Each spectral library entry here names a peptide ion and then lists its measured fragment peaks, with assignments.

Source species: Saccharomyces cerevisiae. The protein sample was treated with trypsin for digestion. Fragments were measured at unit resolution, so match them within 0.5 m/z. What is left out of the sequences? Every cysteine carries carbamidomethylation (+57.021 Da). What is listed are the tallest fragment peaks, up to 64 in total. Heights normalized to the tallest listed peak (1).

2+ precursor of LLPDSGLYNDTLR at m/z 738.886
245.17[0.01]
318.13[0.01]
374.22[0.01]
389.29[0.02] "y3"
416.22[0.02]
439.29[0.02]
440.20[0.01]
442.27[0.04]
448.27[0.01]
470.25[0.01]
470.27[0.01]
470.30[0.01]
546.32[0.02]
561.30[0.01]
583.36[0.02]
601.34[0.02]
607.87[0.01]
608.34[0.01]
614.30[0.01]
616.84[0.05] "y11-H2O 2+"
616.87[0.02]
617.34[0.07]
618.36[0.10] "y5"
619.36[0.02] "y5 isotope"
625.84[1.00] "y11 2+"
626.34[0.69]
626.85[0.35]
627.35[0.05]
627.85[0.02]
638.36[0.02]
641.36[0.02]
643.38[0.01]
660.37[0.01]
665.41[0.03]
665.91[0.02]
666.42[0.01]
681.38[0.01]
682.38[0.05] "y12 2+"
682.88[0.03]
683.39[0.05]
697.91[0.01]
702.02[0.01]
718.41[0.01]
730.42[0.02]
730.92[0.02]
740.91[0.01]
761.49[0.01]
781.42[0.09] "y6"
782.42[0.06] "y6 isotope"
783.43[0.02]
819.53[0.01]
894.49[0.01]
894.50[0.02]
895.50[0.01]
934.56[0.02]
951.53[0.03] "y8"
952.53[0.03]
1038.57[0.03] "y9"
1039.56[0.03]
1064.51[0.02]
1153.58[0.02] "y10"
1154.59[0.01] "y10 isotope"
1250.64[0.01]
1251.65[0.04]
Estimated confidence: 99%

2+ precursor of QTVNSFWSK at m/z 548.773
234.19[0.05] "y2"
235.19[0.05]
293.21[0.07]
335.18[0.07]
381.21[0.06]
398.24[0.07]
402.25[0.14] "y3-H2O"
403.24[0.08]
420.27[0.24] "y3"
422.23[0.05]
425.75[0.06]
426.24[0.11] "b4-NH3"
434.77[0.06]
488.27[0.14]
495.26[0.08]
497.27[0.06]
512.28[0.10] "b5-H2O"
513.26[0.21] "b5-NH3"
514.27[0.13]
518.79[0.05]
522.79[0.08]
529.31[0.19]
530.32[0.05] "b5"
530.80[0.13]
531.79[0.14]
531.81[0.06]
539.81[1.00] "prec-H2O 2+"
540.31[0.75]
540.81[0.35]
567.33[0.20] "y4"
568.33[0.06] "y4 isotope"
592.35[0.22]
632.37[0.07]
642.33[0.20]
648.38[0.08]
654.36[0.41] "y5"
655.37[0.13] "y5 isotope"
656.36[0.05]
659.35[0.09] "b6-H2O"
660.00[0.07]
660.35[0.08]
663.35[0.08]
698.87[0.17]
699.37[0.06]
700.38[0.05]
749.40[0.11]
749.89[0.08]
750.39[0.05]
751.37[0.14] "y6-NH3"
752.38[0.19]
761.47[0.08]
768.40[0.60] "y6"
769.41[0.26] "y6 isotope"
777.43[0.10]
778.43[0.12]
779.37[0.12]
780.38[0.06]
846.41[0.06] "b7-NH3"
848.46[0.11]
849.46[0.50]
850.47[0.19]
867.47[0.24] "y7"
868.47[0.08] "y7 isotope"
951.49[0.08] "y8-NH3"
Estimated confidence: 99%

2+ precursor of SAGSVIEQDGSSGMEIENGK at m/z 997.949
216.14[0.12] "b3"
239.16[0.10]
318.22[0.39] "y3"
319.20[0.25]
328.16[0.12]
367.21[0.10]
374.24[0.15] "a5"
383.78[0.24]
384.23[1.00] "b5-H2O"
401.29[0.12]
402.24[0.81] "b5"
403.24[0.28] "b5 isotope"
417.20[0.11]
429.25[0.11] "y4-H2O"
447.26[0.70] "y4"
448.26[0.46]
452.28[0.12]
475.23[0.10]
486.29[0.16]
487.32[0.19] "a6"
497.31[0.57] "b6-H2O"
511.33[0.13]
515.32[0.74] "b6"
516.32[0.25] "b6 isotope"
539.33[0.13]
560.34[0.44] "y5"
572.37[0.11]
626.35[0.17] "b7-H2O"
631.32[0.10]
644.37[0.66] "b7"
645.37[0.20] "b7 isotope"
647.37[0.11]
661.39[0.24]
689.39[0.38] "y6"
690.38[0.29]
772.42[0.41] "b8"
792.32[0.11]
797.89[0.11]
798.91[0.12]
820.43[0.20] "y7"
847.43[0.14]
877.44[0.19] "y8"
878.47[0.12] "y8 isotope"
880.45[0.11]
887.45[0.32] "b9"
888.44[0.15] "b9 isotope"
896.48[0.11]
921.94[0.10]
935.45[0.13]
964.48[0.15] "y9"
979.98[0.15]
981.49[0.10]
988.98[0.35] "prec-H2O 2+"
989.47[0.14]
989.49[0.36]
989.99[0.16]
999.99[0.38]
1000.50[0.14]
1000.54[0.11]
1000.98[0.12]
1001.05[0.10]
1033.50[0.10] "y10-H2O"
1051.51[0.24] "y10"
1108.53[0.17] "y11"
Estimated confidence: 99%

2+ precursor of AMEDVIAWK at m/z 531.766
203.13[0.05] "b2"
261.13[0.03]
267.19[0.18]
276.20[0.07]
298.20[0.05]
326.18[0.06]
328.23[0.05]
329.23[0.03]
333.23[0.28] "y2"
344.19[0.20]
373.21[0.04]
376.16[0.04]
391.22[0.11]
399.27[0.10]
404.27[0.33] "y3"
405.27[0.06] "y3 isotope"
410.21[0.04]
416.25[0.03]
429.28[0.03] "b4-H2O"
438.28[0.03]
439.26[0.06]
447.19[0.11] "b4"
457.27[0.04]
458.27[0.04]
483.29[0.05]
487.79[0.04]
496.29[0.17] "y8 2+"
496.79[0.08]
501.29[0.04]
507.81[0.04]
517.35[0.32] "y4"
518.36[0.11] "y4 isotope"
522.26[0.11]
522.81[0.04] "prec-H2O 2+"
528.30[0.18] "b5-H2O"
529.31[0.05] "b5-H2O isotope"
546.25[0.03] "b5"
573.30[0.04]
616.42[0.15] "y5"
617.41[0.06] "y5 isotope"
638.38[0.05]
641.25[0.03] "b6-H2O"
649.36[0.03]
653.30[0.16]
654.30[0.06]
659.34[0.04] "b6"
662.39[0.05]
715.40[0.04]
731.44[0.63] "y6"
732.45[0.19] "y6 isotope"
733.45[0.04]
751.48[0.03]
768.33[0.68]
769.33[0.22]
770.33[0.18]
832.47[0.04]
842.48[0.14] "y7-H2O"
860.49[1.00] "y7"
861.49[0.48] "y7 isotope"
862.49[0.22]
915.39[0.17]
916.40[0.13]
917.41[0.07]
991.52[0.04] "y8"
Estimated confidence: 99%